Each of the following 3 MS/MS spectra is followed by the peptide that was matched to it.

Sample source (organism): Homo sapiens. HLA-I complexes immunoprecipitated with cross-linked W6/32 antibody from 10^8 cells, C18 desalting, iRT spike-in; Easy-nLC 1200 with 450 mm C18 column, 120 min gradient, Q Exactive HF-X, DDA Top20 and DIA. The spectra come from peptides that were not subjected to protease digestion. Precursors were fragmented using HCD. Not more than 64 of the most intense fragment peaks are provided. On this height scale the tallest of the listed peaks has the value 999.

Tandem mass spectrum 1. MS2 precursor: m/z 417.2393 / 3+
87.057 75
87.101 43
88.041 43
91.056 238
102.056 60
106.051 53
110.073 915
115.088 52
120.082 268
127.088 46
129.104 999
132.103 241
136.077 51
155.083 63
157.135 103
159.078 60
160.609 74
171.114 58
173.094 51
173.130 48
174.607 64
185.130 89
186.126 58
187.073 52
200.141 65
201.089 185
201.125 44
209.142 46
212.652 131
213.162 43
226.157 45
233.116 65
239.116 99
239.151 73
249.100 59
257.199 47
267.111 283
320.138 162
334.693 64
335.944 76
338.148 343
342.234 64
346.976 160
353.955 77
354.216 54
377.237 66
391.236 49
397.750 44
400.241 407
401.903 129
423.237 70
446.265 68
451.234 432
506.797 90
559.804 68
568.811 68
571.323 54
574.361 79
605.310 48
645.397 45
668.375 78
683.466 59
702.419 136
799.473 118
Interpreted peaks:
mz,ion
132.103,y_1
446.265,y_4
574.361,y_5
645.397,y_6
702.419,y_7
799.473,y_8
400.241,y_8^2
267.111,b_2
338.148,b_3
451.234,b_4
605.310,b_6
559.804,b_11^2
185.130,y_2-H2O
391.236,y_8-H2O^2
249.100,b_2-H2O
320.138,b_3-H2O
239.116,a_2
423.237,a_4
127.088,internal PG-CO
155.083,internal PG
159.078,internal DA-CO
173.094,internal EA-CO
187.073,internal DA
200.141,internal AK
201.089,internal EA
257.199,internal KK
354.216,internal PGAK
88.041,imm D
102.056,imm E
110.073,imm H
Proposed sequence: HEALPGAKKDAL
Match confidence: almost certain
Modified residues: none; Theoretical neutral mass: 1248.6826 Da; Matched intensity: 55%; Protein: N-acetylaspartate synthetase (NAT8L, Q8N9F0); Location: 20-31; Taxon: Homo sapiens; Neutral mass: 1248.696 Da

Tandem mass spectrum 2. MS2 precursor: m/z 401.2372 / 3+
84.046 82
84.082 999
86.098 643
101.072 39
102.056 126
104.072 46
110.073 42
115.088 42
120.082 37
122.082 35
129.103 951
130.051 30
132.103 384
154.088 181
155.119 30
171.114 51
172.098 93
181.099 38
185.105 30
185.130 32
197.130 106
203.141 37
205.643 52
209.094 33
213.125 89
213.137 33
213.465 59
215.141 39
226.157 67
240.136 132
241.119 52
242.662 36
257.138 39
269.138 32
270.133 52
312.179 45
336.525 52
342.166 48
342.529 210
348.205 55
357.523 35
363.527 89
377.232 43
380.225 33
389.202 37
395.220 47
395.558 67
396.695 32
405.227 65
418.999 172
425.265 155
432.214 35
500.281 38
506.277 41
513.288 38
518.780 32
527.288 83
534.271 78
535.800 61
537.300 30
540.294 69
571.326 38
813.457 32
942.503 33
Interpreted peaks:
mz,ion
215.141,y_2
312.179,y_3
425.265,y_4
540.294,y_5
537.300,y_9^2
534.271,b_4
389.202,b_6^2
813.457,y_7-H2O
942.503,y_8-H2O
395.220,prec-H2O^3
395.558,prec-NH3^3
86.098,imm L/I
Proposed sequence: KLEYKDIPVP
Match confidence: highly likely
Modified residues: none; Theoretical neutral mass: 1200.6754 Da; Matched intensity: 19%; Protein: Alcohol dehydrogenase 1 (ADH1, P00330); Location: 18-27; Taxon: Saccharomyces cerevisiae; Neutral mass: 1200.690 Da

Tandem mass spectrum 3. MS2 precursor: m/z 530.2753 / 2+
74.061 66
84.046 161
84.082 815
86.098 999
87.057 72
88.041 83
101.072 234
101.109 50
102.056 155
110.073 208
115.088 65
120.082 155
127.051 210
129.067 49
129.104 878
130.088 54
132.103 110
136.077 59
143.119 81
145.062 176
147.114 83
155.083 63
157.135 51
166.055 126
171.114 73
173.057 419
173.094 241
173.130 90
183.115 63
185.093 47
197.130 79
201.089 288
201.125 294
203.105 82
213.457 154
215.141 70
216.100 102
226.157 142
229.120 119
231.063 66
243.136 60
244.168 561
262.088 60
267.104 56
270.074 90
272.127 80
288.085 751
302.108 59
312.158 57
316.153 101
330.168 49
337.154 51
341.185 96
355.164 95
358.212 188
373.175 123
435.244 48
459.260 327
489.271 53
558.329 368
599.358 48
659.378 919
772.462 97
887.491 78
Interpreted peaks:
mz,ion
147.114,y_1
244.168,y_2
358.212,y_3
459.260,y_4
558.329,y_5
659.378,y_6
772.462,y_7
887.491,y_8
173.057,b_2
288.085,b_3
129.104,y_1-H2O
130.088,y_1-NH3
226.157,y_2-H2O
341.185,y_3-NH3
435.244,y_8-H2O^2
270.074,b_3-H2O
145.062,a_2
173.130,internal TV-CO
183.115,internal TV-H2O
197.130,internal LT-H2O
201.125,internal TV
215.141,internal LT
216.100,internal TN
229.120,internal DL
231.063,internal DD
312.158,internal DLT-H2O
330.168,internal DLT
74.061,imm T
84.082,imm K-NH3
86.098,imm L/I
87.057,imm N
88.041,imm D
101.109,imm K
Proposed sequence: GDDLTVTNPK
Match confidence: almost certain
Modified residues: none; Theoretical neutral mass: 1058.5244 Da; Matched intensity: 71%; Neutral mass: 1058.536 Da